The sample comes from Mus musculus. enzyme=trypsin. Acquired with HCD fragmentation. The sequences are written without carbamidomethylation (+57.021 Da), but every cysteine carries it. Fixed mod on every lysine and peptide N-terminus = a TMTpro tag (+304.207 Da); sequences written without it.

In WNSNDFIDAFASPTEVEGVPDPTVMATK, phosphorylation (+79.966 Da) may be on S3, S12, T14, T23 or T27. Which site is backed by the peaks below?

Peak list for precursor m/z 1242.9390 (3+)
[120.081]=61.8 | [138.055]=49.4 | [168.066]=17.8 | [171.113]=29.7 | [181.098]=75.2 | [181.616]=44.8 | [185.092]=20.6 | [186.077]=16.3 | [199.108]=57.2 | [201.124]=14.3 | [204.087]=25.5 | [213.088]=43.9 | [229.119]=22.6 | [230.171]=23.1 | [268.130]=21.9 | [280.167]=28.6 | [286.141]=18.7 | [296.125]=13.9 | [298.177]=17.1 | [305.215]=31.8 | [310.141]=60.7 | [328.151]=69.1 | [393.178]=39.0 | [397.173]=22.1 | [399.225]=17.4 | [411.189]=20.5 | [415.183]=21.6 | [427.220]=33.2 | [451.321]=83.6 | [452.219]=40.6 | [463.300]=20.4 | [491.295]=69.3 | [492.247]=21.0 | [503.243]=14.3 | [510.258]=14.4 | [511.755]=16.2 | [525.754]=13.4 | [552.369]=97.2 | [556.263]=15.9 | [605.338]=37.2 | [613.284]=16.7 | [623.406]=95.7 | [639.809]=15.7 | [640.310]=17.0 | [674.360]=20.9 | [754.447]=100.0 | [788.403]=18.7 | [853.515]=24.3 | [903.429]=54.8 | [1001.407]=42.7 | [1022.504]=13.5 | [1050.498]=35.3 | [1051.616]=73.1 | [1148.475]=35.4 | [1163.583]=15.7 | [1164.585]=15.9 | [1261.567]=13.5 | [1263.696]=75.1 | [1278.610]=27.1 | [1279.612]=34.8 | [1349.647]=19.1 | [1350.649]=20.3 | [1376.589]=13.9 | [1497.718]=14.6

Modified at S3: WNS(+79.97)NDFIDAFASPTEVEGVPDPTVMATK. When tested against b5 at 1001.407, b6 at 1148.475 and b8 at 1376.589, the placement at S3 holds and the placement at S12 does not. It is S3, and not T14, that fits b5 at 1001.407, b6 at 1148.475 and b8 at 1376.589. S3 fits b5 at 1001.407, y7 at 1051.616 and y9 at 1263.696; the alternative, T23, fails to.

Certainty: very high
Peak annotations:
120.08	immonium F
171.11	internal PT-CO
181.10	internal PT-H2O
185.09	internal SP
199.11	internal PT
201.12	internal TV
213.09	internal PD
229.12	internal ID
268.13	internal SPT-H2O
280.17	internal PTV-H2O
286.14	internal SPT
298.18	internal PTV
305.22	cleaved tag
310.14	internal PDP
328.15	internal PTE
411.19	internal PDPT
415.18	internal SPTE
427.22	internal PTEV
451.32	y1
463.30	a1
491.30	b1
510.26	internal PDPTV
552.37	y2
556.26	internal PTEVE
605.34	b2
613.28	internal PTEVEG
623.41	y3
674.36	b3-H3PO4
754.45	y4
788.40	b4-H3PO4
853.52	y5
903.43	b5-H3PO4
1001.41	b5
1050.50	b6-H3PO4
1051.62	y7
1148.48	b6
1163.58	b7-H3PO4
1164.59	b7-H3PO4 isotope
1261.57	b7
1263.70	y9
1278.61	b8-H3PO4
1279.61	b8-H3PO4 isotope
1349.65	b9-H3PO4
1350.65	b9-H3PO4 isotope
1376.59	b8